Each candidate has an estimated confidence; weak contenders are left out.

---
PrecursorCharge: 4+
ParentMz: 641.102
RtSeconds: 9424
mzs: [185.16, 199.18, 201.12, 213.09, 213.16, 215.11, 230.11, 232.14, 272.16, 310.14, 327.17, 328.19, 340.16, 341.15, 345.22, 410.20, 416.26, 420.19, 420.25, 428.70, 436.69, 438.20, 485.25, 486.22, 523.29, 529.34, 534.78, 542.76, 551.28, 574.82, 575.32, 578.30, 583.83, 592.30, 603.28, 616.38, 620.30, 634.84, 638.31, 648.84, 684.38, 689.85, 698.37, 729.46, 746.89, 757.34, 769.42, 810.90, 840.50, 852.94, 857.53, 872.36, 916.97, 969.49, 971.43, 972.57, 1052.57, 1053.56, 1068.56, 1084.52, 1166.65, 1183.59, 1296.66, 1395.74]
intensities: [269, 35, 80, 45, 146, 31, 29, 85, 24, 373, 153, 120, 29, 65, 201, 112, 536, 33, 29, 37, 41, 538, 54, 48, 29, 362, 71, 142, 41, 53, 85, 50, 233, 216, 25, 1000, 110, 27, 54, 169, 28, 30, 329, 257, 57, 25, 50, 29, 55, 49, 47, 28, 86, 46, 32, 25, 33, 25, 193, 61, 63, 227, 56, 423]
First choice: LVDPEGQHAHVLVPPDQLSLAIGR, probability 99%
Bonds covered: 14 of 23 | Precursor neutral mass: 2560.379 Da
Labelled peaks: 185.16 -> a2 | 201.12 -> internal LS | 213.09 -> internal DP | 213.16 -> b2 | 215.11 -> y2-17 | 232.14 -> y2 | 272.16 -> internal SLA | 310.14 -> internal PPD | 328.19 -> b3 | 341.15 -> internal PDQ | 345.22 -> y3 | 416.26 -> y4 | 438.20 -> internal PPDQ | 529.34 -> y5 | 542.76 -> b10^2+ | 551.28 -> internal PPDQL | 574.82 -> y11-18^2+ | 575.32 -> y11-17^2+ | 583.83 -> y11^2+ | 592.30 -> b11^2+ | 616.38 -> y6 | 638.31 -> internal PPDQLS | 648.84 -> b12^2+ | 689.85 -> b13-17^2+ | 698.37 -> b13^2+ | 729.46 -> y7 | 746.89 -> b14^2+ | 840.50 -> y8-17 | 852.94 -> b16^2+ | 916.97 -> b17^2+ | 1052.57 -> y10-17 | 1053.56 -> y10-17 iso1 | 1084.52 -> b10 | 1166.65 -> y11 | 1183.59 -> b11 | 1296.66 -> b12 | 1395.74 -> b13

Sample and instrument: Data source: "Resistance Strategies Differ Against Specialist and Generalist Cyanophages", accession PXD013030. Conditions of this sample: organism: Synechococcus; treatment: cyanophage infection. Protease used: trypsin. Run on Q Exactive, fragmented with HCD.